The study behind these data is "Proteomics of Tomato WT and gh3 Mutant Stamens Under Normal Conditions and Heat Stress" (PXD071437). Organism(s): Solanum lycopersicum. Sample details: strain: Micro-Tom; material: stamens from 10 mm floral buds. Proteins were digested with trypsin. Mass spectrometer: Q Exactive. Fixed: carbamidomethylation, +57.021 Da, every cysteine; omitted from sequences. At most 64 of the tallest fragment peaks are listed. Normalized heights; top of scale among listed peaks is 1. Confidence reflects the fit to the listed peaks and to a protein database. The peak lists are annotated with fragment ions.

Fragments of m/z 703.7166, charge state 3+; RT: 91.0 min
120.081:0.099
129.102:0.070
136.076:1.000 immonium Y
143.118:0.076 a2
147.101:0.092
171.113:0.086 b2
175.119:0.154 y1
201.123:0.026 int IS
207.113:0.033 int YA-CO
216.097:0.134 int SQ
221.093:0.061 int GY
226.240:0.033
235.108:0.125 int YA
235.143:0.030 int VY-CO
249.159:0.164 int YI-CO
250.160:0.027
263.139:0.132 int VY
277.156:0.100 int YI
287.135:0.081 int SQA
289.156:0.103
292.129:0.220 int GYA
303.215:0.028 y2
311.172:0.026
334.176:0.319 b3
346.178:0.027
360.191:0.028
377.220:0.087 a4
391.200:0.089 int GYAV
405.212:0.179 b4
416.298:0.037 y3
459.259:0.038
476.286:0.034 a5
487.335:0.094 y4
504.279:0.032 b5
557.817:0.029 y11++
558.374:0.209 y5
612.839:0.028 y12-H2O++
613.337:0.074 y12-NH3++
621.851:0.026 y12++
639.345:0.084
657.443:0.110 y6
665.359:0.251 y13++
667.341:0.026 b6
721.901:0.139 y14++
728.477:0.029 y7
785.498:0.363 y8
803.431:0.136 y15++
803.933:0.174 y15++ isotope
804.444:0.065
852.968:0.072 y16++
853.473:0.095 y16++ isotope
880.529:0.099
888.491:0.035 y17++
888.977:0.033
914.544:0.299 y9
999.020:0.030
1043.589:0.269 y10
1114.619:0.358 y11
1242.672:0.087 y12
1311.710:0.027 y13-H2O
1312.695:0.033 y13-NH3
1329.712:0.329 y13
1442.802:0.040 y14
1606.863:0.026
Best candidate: LGYAVYISQAEEGAVAALKR
Confidence: secure
Monoisotopic mass: 2108.1266 Da | Precursor mass error: +0.6 ppm | Share of listed intensity explained: 88% | Backbone bonds with an ion: 18 of 19 | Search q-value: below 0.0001 | Source protein: Uncharacterized protein (LOC101248107, A0A3Q7GQM4) | Residues: 117-136 | Organism: Solanum lycopersicum | Measured neutral mass: 2108.128 Da | Stretches of unproven order: L1-G2